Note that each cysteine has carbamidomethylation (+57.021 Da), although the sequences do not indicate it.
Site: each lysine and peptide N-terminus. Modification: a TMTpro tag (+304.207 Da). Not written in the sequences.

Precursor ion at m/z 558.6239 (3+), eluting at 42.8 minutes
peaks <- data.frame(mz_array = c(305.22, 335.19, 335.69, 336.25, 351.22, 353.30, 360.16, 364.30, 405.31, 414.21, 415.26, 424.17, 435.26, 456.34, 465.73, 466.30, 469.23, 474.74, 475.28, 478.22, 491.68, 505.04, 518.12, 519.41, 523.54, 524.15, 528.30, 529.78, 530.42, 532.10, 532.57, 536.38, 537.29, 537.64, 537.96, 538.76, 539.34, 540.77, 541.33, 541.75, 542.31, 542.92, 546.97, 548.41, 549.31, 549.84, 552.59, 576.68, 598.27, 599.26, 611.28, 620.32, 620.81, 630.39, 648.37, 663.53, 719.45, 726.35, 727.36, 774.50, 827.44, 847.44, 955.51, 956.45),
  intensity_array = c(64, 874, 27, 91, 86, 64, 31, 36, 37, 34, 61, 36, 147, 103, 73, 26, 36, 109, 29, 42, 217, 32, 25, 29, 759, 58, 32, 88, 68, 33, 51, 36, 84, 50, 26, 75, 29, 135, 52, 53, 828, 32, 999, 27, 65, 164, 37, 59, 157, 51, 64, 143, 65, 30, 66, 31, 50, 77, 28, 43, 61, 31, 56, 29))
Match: QGGTAQTQYPYR (confidence 99%)
PTMs: only the fixed ones
Molecular formula: C67[13C]7H113N19[15N]2O23
Calculated monoisotopic mass: 1672.8494 Da
Mass error: +0.3 ppm
Bonds covered: 6 of 11
Explained peaks: 414.21 [y6^2+] | 435.26 [y3] | 474.74 [b7^2+] | 478.22 [y7^2+] | 529.78 [b8-H2O^2+] | 598.27 [y4] | 599.26 [y4 isotope] | 620.32 [b9^2+ or a4] | 630.39 [b4-H2O] | 648.37 [b4] | 719.45 [b5] | 726.35 [y5] | 727.36 [y5 isotope] | 827.44 [y6] | 847.44 [b6] | 955.51 [y7] | 956.45 [y7 isotope]

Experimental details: The specimen is from Streptomyces formicae. The sample: material: whole-cell biomass; medium: SFM agar; time: 5 days growth. The protease used was trypsin. MS/MS on Orbitrap Eclipse, fragmentation by CID. MS2 resolution: low (0.5 m/z tolerance).